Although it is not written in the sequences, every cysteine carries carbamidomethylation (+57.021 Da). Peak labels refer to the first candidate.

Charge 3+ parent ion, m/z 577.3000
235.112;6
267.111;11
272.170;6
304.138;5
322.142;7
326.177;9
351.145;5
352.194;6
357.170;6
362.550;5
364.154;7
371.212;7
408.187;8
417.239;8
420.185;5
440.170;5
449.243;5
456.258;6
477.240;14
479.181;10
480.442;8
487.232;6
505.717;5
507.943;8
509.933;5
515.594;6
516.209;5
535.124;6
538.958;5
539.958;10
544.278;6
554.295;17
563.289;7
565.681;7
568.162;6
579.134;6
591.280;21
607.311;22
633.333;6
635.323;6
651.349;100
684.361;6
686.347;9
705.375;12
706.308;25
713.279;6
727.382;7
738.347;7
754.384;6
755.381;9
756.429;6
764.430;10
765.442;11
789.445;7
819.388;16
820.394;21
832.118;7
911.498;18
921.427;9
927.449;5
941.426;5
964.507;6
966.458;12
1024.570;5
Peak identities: y5 = 651.349, b6 = 706.308, int(PHEIN) = 591.280, y7 = 911.498, y4 = 554.295, b7 = 819.388, int(PHEI) = 477.240, b8 = 966.458, b4 = 479.181, y6 = 764.430, y5(2+) = 326.177, y3 = 417.239, int(PHE) = 364.154, int(EIN) = 357.170, y5-18 = 633.333, y8 = 1024.570, y13(3+) = 538.958
Best match: DPHEINIFLPHEIR [99%]
Modified residues: none
Formula: C79H120N22O22
Theoretical neutral mass: 1728.8948 Da
Mass error: -9.6 ppm
Intensity explained: 45%
Backbone bonds with an ion: 8 of 13
Observed mass: 1728.878 Da
Residues the ladder does not order: P2-E4, I5-N6, E12-R14

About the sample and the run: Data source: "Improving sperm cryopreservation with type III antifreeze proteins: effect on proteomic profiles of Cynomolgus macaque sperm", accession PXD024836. Washed sperm were sonicated in lysis buffer, and protein was quantified by BCA and digested with trypsin. Peptides were separated on a 25 cm C18 column with a nanoElute UHPLC and analysed label-free on a timsTOF Pro in PASEF mode. Experimental condition: organism: Macaca fascicularis; material: sperm. Peptides were generated by digestion with trypsin. The data come from timsTOF Pro.